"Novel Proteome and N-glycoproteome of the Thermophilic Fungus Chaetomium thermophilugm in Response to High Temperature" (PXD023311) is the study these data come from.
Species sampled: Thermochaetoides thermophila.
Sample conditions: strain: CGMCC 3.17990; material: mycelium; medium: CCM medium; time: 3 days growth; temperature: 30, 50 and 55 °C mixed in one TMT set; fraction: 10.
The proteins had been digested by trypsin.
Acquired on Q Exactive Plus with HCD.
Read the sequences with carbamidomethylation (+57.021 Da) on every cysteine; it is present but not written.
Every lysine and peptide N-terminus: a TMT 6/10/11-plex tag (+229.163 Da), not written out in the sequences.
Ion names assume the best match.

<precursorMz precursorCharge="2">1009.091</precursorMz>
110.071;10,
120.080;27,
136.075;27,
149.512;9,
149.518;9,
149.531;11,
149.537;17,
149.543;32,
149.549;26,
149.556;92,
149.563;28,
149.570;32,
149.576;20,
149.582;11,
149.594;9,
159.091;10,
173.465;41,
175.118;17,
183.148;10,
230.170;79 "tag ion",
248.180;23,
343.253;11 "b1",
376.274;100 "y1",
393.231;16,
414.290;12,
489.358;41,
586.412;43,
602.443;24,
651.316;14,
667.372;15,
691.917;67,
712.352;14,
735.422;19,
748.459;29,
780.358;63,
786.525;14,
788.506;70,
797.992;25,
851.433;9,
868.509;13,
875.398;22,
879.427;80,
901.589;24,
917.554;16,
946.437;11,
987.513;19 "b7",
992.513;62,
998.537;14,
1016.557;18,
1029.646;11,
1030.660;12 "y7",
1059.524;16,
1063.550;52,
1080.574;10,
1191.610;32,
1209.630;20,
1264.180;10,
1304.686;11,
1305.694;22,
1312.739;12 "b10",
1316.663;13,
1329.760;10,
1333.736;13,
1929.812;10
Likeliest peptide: LLADTEDVIITEVK, 0.90
Intensity explained: 14% | Cleavages seen: 4 of 13 | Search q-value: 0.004 | From protein: Uncharacterized protein (CTHT_0062720, G0SE73) | Protein positions: 1172-1185 | Taxon: Chaetomium thermophilum | Order not shown by the fragments: L2-D7, V8-I10, T11-V13